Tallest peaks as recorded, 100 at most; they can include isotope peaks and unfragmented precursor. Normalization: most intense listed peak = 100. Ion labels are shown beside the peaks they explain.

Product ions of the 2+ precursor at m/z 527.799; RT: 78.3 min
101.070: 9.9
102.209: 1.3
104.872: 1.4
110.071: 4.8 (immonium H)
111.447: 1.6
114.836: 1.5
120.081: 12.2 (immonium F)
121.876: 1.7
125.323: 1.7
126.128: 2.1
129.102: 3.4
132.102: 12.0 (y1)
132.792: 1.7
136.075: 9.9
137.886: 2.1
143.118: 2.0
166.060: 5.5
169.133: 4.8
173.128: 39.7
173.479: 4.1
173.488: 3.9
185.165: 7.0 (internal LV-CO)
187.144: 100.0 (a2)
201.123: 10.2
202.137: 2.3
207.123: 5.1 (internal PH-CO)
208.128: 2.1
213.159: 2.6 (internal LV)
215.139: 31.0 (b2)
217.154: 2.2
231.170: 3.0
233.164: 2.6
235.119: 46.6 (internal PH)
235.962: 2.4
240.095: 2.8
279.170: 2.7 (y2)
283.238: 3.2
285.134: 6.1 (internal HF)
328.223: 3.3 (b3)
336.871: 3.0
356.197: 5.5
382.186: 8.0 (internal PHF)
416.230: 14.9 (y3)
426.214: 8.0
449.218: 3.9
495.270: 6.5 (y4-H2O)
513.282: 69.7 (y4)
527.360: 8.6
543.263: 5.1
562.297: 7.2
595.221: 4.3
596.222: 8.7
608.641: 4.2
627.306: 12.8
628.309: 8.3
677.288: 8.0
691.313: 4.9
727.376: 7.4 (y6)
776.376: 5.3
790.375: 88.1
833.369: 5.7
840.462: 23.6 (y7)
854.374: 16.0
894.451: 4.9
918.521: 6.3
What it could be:
- TILVDPHFL [near certain]
Mods: none | Molecular formula: C51H79N11O13 | Matched intensity: 51% | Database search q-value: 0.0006 | Protein match: Zinc finger SWIM domain-containing protein 1 (ZSWIM1, Q9BR11) | Location: 144-152 | Order taken from the database: T1-I2, V4-D5

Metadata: The analysed material came from Homo sapiens. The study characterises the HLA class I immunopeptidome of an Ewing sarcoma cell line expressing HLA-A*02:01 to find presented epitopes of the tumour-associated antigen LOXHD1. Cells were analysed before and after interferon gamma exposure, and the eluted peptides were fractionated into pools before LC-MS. Conditions of this sample: run type: fraction series; strain: SK-N-MC expressing HLA-A*02:01; material: cells; health: Ewing sarcoma; treatment: untreated; extract: HLA class I peptides (bb7.2 immunoprecipitation); fraction: 10. These are peptides measured without any protease digest. Spectra were acquired on Orbitrap Fusion.